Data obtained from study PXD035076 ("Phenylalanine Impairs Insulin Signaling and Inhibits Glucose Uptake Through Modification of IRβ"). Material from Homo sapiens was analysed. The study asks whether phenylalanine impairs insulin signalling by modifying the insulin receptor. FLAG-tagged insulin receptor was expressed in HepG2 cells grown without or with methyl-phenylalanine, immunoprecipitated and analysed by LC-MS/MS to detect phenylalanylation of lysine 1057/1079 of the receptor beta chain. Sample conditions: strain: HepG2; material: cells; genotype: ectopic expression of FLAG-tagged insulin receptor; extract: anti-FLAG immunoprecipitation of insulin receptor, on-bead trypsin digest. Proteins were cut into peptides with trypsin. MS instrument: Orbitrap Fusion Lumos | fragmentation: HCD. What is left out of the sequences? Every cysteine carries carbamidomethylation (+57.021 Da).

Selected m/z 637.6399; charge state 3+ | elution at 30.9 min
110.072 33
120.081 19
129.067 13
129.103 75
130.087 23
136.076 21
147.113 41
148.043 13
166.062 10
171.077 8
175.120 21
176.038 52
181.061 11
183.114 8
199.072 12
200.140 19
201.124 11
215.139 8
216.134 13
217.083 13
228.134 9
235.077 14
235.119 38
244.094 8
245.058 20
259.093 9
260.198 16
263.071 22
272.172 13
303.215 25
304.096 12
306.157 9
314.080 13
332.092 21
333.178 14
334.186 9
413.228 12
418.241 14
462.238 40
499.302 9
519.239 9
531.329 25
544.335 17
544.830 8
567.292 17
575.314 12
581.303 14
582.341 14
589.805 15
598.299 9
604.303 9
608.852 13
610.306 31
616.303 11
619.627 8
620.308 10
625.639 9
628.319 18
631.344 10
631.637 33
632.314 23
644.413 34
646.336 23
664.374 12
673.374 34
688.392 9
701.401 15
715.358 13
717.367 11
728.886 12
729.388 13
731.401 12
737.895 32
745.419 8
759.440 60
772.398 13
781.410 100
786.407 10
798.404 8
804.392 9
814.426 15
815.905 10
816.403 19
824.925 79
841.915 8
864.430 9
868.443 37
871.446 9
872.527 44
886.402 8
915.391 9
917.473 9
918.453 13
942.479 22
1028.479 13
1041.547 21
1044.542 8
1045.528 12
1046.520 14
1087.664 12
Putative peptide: (fo)-M(ox)SSSEEESKIDLLDRK
Probability: 90%
Chemical formula: C77H131N21O33S
Theoretical neutral mass: 1909.8939 Da
Matched intensity: 50%
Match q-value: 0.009
Measured neutral mass: 1909.898 Da
Residues the ladder does not order: S8-K9
Annotated peaks: y(13)++ at 781.410, y(14)++ at 824.925, y(1)-H2O at 129.103, y(6) at 759.440, b(1) at 176.038, y(7) at 872.527, y(1) at 147.113, y(15)++ at 868.443, y(5) at 644.413, y(11)++ at 673.374, parent-H2O+++ at 631.637, y(12)++ at 737.895, y(2) at 303.215, y(4) at 531.329, y(1)-NH3 at 130.087, b(2) at 263.071, b(3)-H2O at 332.092, b(2)-H2O at 245.058, y(9)++ at 544.335, a(2) at 235.077, y(3) at 418.241, y(13)-H2O++ at 772.398, y(12)-NH3++ at 729.388, internal SK at 216.134, y(10)++ at 608.852, a(1) at 148.043, internal SE at 217.083, y(12)-H2O++ at 728.886, y(9) at 1087.664, b(2)-CH4SO at 199.072, y(11)-H2O++ at 664.374, internal EE at 259.093